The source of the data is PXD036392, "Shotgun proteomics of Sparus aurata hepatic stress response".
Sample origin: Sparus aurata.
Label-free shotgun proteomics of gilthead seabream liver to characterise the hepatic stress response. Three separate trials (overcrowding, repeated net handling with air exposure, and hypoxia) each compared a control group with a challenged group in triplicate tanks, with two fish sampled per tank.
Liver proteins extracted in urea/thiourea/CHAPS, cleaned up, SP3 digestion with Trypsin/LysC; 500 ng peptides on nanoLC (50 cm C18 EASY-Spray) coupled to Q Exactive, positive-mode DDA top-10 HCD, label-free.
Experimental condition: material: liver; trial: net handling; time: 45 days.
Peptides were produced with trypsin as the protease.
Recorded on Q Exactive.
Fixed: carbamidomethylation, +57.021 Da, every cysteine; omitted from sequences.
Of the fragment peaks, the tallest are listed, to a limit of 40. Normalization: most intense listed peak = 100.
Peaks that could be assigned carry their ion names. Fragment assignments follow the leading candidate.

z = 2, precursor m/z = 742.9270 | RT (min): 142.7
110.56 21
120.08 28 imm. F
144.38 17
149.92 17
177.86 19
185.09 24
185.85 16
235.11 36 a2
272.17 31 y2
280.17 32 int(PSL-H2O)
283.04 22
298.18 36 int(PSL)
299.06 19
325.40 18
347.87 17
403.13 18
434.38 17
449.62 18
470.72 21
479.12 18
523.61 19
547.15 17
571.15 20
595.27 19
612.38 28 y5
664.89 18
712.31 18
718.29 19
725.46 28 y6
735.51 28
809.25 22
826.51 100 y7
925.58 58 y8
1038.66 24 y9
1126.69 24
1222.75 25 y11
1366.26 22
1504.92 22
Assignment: DFPSLVTIQVLPR
Confidence: firm, 99%
Elemental formula: C69H113N17O19
Precursor error: -0.3 ppm
Cleavages seen: 7 of 12
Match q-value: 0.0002
Observed mass: 1483.839 Da
Order not shown by the fragments: D1-F2, P3-S4, Q9-L11, P12-R13